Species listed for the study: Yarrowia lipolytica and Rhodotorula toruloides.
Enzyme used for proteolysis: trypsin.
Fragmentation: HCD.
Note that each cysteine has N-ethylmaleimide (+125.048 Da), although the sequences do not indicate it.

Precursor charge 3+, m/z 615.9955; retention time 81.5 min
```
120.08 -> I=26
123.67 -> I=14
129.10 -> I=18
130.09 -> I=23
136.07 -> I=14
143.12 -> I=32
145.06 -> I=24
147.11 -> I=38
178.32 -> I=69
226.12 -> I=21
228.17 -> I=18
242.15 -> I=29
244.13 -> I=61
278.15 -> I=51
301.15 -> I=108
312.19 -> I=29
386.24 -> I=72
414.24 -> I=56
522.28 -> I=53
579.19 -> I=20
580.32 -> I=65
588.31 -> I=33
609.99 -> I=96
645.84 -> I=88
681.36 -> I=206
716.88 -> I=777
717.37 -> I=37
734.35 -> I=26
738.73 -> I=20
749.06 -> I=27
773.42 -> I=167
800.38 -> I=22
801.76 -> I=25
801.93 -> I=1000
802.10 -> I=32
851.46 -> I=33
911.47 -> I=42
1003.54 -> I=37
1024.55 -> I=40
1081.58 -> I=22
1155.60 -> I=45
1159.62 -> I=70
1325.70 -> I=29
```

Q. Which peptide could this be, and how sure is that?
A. SGVGIAAMGVLRPDLMMK (99%)

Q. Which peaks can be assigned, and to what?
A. 129.10 [y1-H2O], 130.09 [y1-NH3], 145.06 [b2], 147.11 [y1], 226.12 [b3-H2O], 242.15 [int(GIA)], 244.13 [b3], 278.15 [y2], 301.15 [b4], 386.24 [a5], 414.24 [b5], 522.28 [y4], 580.32 [y10++], 609.99 [precursor-H2O+++], 645.84 [y11++], 681.36 [y12++], 716.88 [y13++], 734.35 [y6], 773.42 [y14++], 801.93 [y15++], 851.46 [y16++], 1003.54 [y8], 1159.62 [y10]

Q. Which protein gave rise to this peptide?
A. V-type proton ATPase proteolipid subunit (AAT19DRAFT_9748, A0A061BCF8, Rhodotorula toruloides), residues 40 to 57 (other genes whose proteins hold it: 2).

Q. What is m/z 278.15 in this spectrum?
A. For m/z 278.15, the assignment is y2: the last 2 residues (MK), charge 1+.